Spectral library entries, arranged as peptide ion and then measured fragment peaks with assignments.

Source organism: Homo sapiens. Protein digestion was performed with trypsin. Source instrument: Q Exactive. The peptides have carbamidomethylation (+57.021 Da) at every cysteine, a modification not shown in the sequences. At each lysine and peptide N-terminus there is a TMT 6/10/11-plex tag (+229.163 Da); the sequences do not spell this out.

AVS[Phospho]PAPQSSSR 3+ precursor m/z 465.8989
112.087,0.03 [R-NH3 immonium] 115.086,0.16 116.071,0.02 124.076,0.02 139.086,0.02
157.060,0.02 [internal-SS-H2O] 158.092,0.08 [y1-NH3] 167.081,0.04 175.071,0.02 [internal-SS] 175.119,0.13 [y1]
188.160,0.02 189.066,0.02 198.087,0.02 [internal-QS-H2O] 198.123,0.06 [internal-PQ-CO] 202.118,0.02
205.133,0.02 216.098,0.02 [internal-QS] 221.155,0.10 226.118,0.14 [internal-PQ] 230.170,0.21 [intact tag]
235.152,0.02 245.124,0.06 [y2-NH3] 262.150,0.03 [y2] 269.681,0.48 273.212,0.13 [a1]
283.678,0.03 301.207,0.30 [b1] 305.200,0.02 313.150,0.04 [internal-PQS] 318.233,0.02
320.186,0.03 322.653,0.02 [y6-NH3 2+] 331.167,0.04 [y6 2+] 332.156,0.02 [y3-NH3] 349.183,0.04 [y3]
372.280,0.08 [a2] 400.275,0.10 [b2] 418.205,0.02 [y4-H2O] 418.249,0.02 419.188,0.03 [y4-NH3]
426.245,0.04 436.214,0.27 [y4] 441.302,0.09 468.293,0.02 469.297,1.00 [b3-H3PO4]
486.231,0.02 487.271,0.02 487.307,0.04 522.359,0.06 529.237,0.02
538.354,0.09 546.262,0.05 [y5-H2O] 547.246,0.13 [y5-NH3] 564.273,0.23 [y5] 566.349,0.15 [b4-H3PO4]
609.392,0.07 626.287,0.02 627.403,0.03 637.386,0.08 [b5-H3PO4] 643.314,0.05 [y6-H2O]
644.298,0.04 [y6-NH3] 655.397,0.02 661.325,0.45 [y6] 707.369,0.02
ID confidence: secure, 99%

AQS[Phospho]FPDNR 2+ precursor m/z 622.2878
110.071,0.07 112.087,0.07 [R-NH3 immonium] 115.086,0.04 116.070,0.04 120.081,0.05 [F immonium]
157.072,0.05 158.092,0.08 [y1-NH3] 167.082,0.10 172.075,0.03 175.119,0.28 [y1]
175.156,0.04 176.160,0.07 188.159,0.10 195.076,0.03 212.103,0.03
213.087,0.10 [internal-PD] 230.170,0.58 [intact tag] 238.082,0.05 254.124,0.03 255.109,0.07
272.135,0.33 [y2-NH3] 273.212,0.13 [a1] 289.162,1.00 [y2] 300.134,0.04 301.207,0.21 [b1]
309.184,0.06 318.234,0.03 327.130,0.05 [internal-PDN] 358.229,0.07 376.276,0.11
387.162,0.03 [y3-NH3] 401.271,0.06 [a2] 429.266,0.18 [b2] 441.209,0.03 467.188,0.06
473.328,0.14 484.215,0.09 [y4-NH3] 486.287,0.08 498.287,0.23 [b3-H3PO4] 501.241,0.08 [y4]
503.315,0.04 516.297,0.09 570.345,0.17 573.298,0.09 [prec-H3PO4 2+] 582.304,0.13
586.350,0.03 614.345,0.07 617.361,0.23 635.371,0.05 645.355,0.20 [b4-H3PO4]
648.310,0.04 [y5] 663.365,0.07 715.395,0.03 717.331,0.03 [y6-H3PO4] 743.387,0.08
845.389,0.03 [y7-H3PO4] 857.434,0.16 [b6-H3PO4] 875.444,0.12 916.428,0.04 970.440,0.06
987.464,0.10 988.460,0.18 1005.470,0.05 1006.470,0.06
ID confidence: secure, 99%